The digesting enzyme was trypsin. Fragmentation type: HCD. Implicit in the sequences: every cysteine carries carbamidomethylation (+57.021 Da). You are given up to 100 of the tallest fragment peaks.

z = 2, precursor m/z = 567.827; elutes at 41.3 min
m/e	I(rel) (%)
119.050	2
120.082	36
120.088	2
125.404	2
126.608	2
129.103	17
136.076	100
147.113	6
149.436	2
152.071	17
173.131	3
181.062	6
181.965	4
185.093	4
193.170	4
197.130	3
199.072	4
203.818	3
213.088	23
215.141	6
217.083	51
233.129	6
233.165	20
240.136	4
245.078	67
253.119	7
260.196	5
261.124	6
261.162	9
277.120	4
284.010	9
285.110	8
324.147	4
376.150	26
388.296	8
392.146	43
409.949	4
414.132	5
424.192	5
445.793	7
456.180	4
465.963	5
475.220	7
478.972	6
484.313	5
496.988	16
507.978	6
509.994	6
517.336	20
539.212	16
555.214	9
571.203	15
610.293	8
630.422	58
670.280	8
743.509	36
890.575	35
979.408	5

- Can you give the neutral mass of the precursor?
  1133.639 Da [(m/z − 1.00728) × 2].

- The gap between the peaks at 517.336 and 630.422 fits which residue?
  That is a gap of 113.086, so it matches leucine or isoleucine (L/I) (residue mass 113.084).

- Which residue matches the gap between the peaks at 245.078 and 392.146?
  The difference is 147.068, which corresponds to phenylalanine (F), residue mass 147.068.

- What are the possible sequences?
  DEFIIEKLK - confident

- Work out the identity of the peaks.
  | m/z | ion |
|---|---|
| 120.082 | imm(F) |
| 129.103 | y1-H2O |
| 147.113 | y1 |
| 217.083 | a2 |
| 233.165 | FI-CO internal |
| 245.078 | b2 |
| 260.196 | y2 |
| 261.162 | FI internal |
| 277.120 | EF internal |
| 388.296 | y3 |
| 392.146 | b3 |
| 445.793 | y7(2+) |
| 484.313 | IIEK internal |
| 517.336 | y4 |
| 630.422 | y5 |
| 743.509 | y6 |
| 890.575 | y7 |